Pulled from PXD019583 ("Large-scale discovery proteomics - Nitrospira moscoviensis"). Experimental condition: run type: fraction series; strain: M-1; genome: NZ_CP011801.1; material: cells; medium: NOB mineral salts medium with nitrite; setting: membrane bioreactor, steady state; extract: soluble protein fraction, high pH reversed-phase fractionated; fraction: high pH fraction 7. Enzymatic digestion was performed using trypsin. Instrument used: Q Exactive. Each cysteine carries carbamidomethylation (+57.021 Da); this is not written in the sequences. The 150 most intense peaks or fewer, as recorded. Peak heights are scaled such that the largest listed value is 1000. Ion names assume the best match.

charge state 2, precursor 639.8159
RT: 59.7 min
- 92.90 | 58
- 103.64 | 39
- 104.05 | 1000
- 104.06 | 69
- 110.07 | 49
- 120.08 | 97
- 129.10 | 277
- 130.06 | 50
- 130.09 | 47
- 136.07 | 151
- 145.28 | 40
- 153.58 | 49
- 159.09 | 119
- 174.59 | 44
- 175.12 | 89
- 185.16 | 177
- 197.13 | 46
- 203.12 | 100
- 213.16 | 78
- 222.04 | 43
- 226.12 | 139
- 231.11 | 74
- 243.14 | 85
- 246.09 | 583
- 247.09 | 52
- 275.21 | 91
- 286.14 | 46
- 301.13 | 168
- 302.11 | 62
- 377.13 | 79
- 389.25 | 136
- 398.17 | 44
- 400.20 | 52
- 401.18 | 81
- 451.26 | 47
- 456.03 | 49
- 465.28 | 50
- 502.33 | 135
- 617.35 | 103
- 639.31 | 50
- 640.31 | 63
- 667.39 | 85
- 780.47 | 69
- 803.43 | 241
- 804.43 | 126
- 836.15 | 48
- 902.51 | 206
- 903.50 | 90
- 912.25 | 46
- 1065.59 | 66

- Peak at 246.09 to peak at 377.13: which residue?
  For a gap of 131.04, the match is methionine (M), with residue mass 131.04.

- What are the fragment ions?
  y2 +KK (275.21) | y3 +N (389.25) | y4 +L (502.33) | y5 +D (617.35) | y6 +W (803.43) | y7 +V (902.51) | b3 +GGM (246.09) | b4 +M (377.13) | y1-H2O (129.10) | y1-NH3 (130.09) | int(MV-CO) (203.12) | int(MV) (231.11) | int(NK) (243.14) | int(WD) (302.11) | int(VWD) (401.18) | M immonium (104.05) | W immonium (159.09) | b3 M+1 (247.09) | y6 M+1 (804.43)

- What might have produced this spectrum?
  GGMMVWDLNKK (high)

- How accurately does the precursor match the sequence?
  theoretical_mz=639.8203; error=-6.9 ppm.

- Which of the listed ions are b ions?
  b3 and b4.

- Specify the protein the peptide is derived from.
  Putative Nitrite oxidoreductase, alpha subunit (NITMOv2_4033, A0A0K2GIJ5), residues 430 to 440 (not unique: other genes encoding it, 4).

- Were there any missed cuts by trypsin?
  Count: 1. Location: after K10.